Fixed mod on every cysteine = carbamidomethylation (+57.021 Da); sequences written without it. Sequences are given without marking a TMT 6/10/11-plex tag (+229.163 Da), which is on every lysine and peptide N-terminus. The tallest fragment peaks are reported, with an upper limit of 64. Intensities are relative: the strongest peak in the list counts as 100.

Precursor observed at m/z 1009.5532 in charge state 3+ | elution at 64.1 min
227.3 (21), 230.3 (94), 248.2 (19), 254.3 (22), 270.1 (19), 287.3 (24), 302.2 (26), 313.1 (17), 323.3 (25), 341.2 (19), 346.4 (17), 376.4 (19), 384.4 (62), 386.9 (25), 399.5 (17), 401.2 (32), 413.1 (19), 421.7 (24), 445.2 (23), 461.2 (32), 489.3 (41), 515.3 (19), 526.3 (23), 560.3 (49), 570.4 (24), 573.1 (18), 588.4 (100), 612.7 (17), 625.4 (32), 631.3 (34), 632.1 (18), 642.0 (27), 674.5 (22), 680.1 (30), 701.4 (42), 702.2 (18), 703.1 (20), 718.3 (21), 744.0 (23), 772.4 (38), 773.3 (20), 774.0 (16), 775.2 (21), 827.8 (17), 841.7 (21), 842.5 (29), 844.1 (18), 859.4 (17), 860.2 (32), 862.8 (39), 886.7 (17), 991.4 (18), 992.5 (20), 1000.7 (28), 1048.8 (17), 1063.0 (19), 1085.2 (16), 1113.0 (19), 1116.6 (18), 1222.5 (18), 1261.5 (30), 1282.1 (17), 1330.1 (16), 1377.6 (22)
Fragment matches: 401.2 y3 +PER; 515.3 y4 +N; 631.3 y8^2; 827.8 y11^2 +YDD; 287.3 b1 +G; 489.3 b3 +TT; 588.4 b4 +V; 701.4 b5 +I; 772.4 b6 +A; 570.4 b4-18; 702.2 b5 isotope; 773.3 b6 isotope
Ranked matches: {"GTTVIASLTSVLYDDKEFLNPER": "99%"}
Mods: only the fixed ones; Calculated monoisotopic mass: 3025.6378 Da; Matched intensity: 24%; Protein's organism: Mus musculus; Neutral mass: 3025.638 Da

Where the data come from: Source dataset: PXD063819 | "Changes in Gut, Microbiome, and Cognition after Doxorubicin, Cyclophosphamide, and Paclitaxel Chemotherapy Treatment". Species: Mus musculus. The proteins were cleaved with trypsin. Measurements were performed with Orbitrap Eclipse as the instrument. The fragment scans are low resolution (about ±0.5 m/z).